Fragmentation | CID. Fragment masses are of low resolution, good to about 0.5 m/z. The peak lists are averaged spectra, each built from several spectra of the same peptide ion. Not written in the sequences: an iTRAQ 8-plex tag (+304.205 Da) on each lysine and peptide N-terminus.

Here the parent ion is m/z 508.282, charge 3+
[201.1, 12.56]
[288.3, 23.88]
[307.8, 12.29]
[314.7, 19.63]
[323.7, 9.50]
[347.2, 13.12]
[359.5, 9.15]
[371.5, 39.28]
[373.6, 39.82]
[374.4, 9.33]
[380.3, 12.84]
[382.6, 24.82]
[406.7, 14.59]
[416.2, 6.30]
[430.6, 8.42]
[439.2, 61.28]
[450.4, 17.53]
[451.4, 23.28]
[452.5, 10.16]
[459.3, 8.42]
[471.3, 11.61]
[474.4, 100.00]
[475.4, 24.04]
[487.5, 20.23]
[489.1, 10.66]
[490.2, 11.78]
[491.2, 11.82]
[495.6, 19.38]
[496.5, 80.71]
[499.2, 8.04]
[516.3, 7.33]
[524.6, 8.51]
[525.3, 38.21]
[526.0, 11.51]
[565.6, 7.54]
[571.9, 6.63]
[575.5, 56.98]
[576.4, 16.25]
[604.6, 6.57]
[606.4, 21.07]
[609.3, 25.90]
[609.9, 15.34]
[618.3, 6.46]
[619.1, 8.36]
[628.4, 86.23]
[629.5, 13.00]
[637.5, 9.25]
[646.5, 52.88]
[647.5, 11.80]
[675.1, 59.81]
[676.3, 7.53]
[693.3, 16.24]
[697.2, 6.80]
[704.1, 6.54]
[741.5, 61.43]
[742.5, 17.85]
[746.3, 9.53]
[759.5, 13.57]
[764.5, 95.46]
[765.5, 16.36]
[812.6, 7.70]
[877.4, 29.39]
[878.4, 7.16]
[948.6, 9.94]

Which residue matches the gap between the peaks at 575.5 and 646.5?
The two peaks differ by 71.0; this matches alanine (A), residue mass 71.0.

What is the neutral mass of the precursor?
1521.824 Da. Working: subtract the proton mass 1.00728 from the m/z, then multiply by 3.

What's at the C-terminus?
Arginine, i.e. R.

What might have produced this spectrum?
  WDSALATWLR - almost certain, 99%

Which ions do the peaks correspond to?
{"288.3": "y2", "323.7": "y5++", "380.3": "y6++", "439.2": "b5++", "459.3": "y8++", "474.4": "y3", "475.4": "y3 13C", "525.3": "b7++", "575.5": "y4", "576.4": "y4 13C", "606.4": "b2", "618.3": "b8++", "646.5": "y5", "647.5": "y5 13C", "675.1": "b9++", "759.5": "y6", "764.5": "b4", "765.5": "b4 13C", "812.6": "y7-H2O", "948.6": "b6"}

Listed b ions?
b2, b4, b5, b6, b7, b8 and b9.

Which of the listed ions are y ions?
y2, y3, y4, y5, y6 and y8.

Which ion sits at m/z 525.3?
mz=525.3; ion=b7++; description=the first 7 residues (WDSALAT), charge 2+